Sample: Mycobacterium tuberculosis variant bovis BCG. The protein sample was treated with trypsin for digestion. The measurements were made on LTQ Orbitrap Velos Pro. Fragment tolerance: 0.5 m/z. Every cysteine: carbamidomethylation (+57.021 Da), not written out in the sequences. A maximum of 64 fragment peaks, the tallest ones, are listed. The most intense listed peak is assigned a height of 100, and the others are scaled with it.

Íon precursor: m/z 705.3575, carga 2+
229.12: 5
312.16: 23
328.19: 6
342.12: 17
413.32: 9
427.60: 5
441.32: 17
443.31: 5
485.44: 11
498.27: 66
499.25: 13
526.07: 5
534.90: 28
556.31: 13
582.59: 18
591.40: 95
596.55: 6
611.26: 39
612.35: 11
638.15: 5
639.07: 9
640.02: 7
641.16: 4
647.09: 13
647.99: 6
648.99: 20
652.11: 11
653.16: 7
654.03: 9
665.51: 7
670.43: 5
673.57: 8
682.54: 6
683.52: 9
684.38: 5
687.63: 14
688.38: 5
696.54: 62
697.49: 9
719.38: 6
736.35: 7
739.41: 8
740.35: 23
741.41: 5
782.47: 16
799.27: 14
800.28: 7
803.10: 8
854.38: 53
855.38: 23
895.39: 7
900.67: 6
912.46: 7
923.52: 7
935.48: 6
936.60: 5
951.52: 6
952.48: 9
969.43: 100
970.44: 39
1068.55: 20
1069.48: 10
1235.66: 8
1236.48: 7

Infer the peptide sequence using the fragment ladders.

The precursor ion at m/z 705.3575 carries charge 2+, so its neutral mass is 1408.700 Da.

We read the y series from the C-terminus, starting from water plus a proton (19.018):
y2 312.16: +293.14 = a gap, perhaps H + R
y 498.27: +186.11 = a gap, perhaps W, or A + D, or E + G, or S + V
y 611.26: +112.99 = L/I
y 740.35: +129.09 = E
y 854.38: +114.03 = N
y 969.43: +115.05 = D
y 1068.55: +99.12 = V
Step from the final y ion to the whole peptide (MH+): 341.16 = an open gap

Reading the b ions from the N-terminus, with a proton (1.007) as the start:
b2 229.12: +228.11 = a gap, perhaps D + L/I, or E + V, or M + P, or N + N
b3 342.12: +113.00 = L/I
b5 556.31: +214.19 = a gap, perhaps D + V, or L/I + T
b6 670.43: +114.12 = N
b7 799.27: +128.84 = E
b8 912.46: +113.19 = L/I
b 1235.66: +323.20 = a gap, perhaps C(+57.02) + Y, or H + W
Between the last b ion and the whole peptide (MH+ - H2O): 156.04 = R

Given the precursor mass, the b ion at 1235.66 and the y ion at 312.16 break bonds that are 137.11 apart: H

The steps fix {228.11}LVDNEL{186.11}HR, where a mass stands for residues that they leave open. Mass does not tell L from I, so L stands for either.

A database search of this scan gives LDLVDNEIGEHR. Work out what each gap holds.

228.11 Da is LD, whose residues add up to 228.111.
186.11 Da is GE, whose residues add up to 186.064.
Calculated mass 1408.695 Da; observed 1408.700 Da.

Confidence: almost certain
Labelled peaks: b2 = 229.12, y2 = 312.16, b3 = 342.12, a4 = 413.32, y7²⁺ = 427.60, b4 or y3 = 441.32, y8²⁺ = 485.44, y4 = 498.27, y4 isotope = 499.25, y9²⁺ = 534.90, b5 = 556.31, y10²⁺ = 591.40, y5 = 611.26, y5 isotope = 612.35, y11²⁺ = 648.99, b6 = 670.43, p-H2O²⁺ = 696.54, y6 = 740.35, y6 isotope = 741.41, b7 = 799.27, b7 isotope = 800.28, y7 = 854.38, y7 isotope = 855.38, b8-NH3 = 895.39, b8 = 912.46, b9-NH3 = 952.48, y8 = 969.43, y8 isotope = 970.44, y9 = 1068.55, y9 isotope = 1069.48, b11 = 1235.66, b11 isotope = 1236.48